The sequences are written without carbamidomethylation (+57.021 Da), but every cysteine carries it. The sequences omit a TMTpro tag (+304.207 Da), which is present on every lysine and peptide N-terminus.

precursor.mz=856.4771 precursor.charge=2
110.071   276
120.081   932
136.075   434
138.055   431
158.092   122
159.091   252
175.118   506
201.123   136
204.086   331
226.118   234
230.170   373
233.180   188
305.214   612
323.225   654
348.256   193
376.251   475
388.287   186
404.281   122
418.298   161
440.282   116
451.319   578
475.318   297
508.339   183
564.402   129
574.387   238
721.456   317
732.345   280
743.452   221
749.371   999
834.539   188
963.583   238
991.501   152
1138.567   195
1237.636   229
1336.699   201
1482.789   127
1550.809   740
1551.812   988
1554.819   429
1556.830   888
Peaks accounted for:
ion	m/z
y1+	175.12
y5+	749.37
y7+	991.50
y8+	1138.57
y9+	1237.64
y10+	1336.70
b1+	376.25
b2+	475.32
b3+	574.39
b4+	721.46
b5+	834.54
b6+	963.58
y1-NH3+	158.09
y5-NH3+	732.35
a1+	348.26
int. PQ	226.12
F immonium	120.08
Y immonium	136.08
W immonium	159.09
tag ion	305.21
Shortlist:
* AVVFLEPQWYR (0.99)
Modified residues: only the fixed ones
Calculated mass: 1710.9418 Da
Precursor mass error: -1.3 ppm
Intensity explained: 49%
Protein match: Low affinity immunoglobulin gamma Fc region receptor III-A (FCGR3A, P08637)

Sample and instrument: This one is from Homo sapiens. Cleavage enzyme: trypsin. The peptide ions were fragmented by HCD; the mass spectrometer was Orbitrap Exploris 480.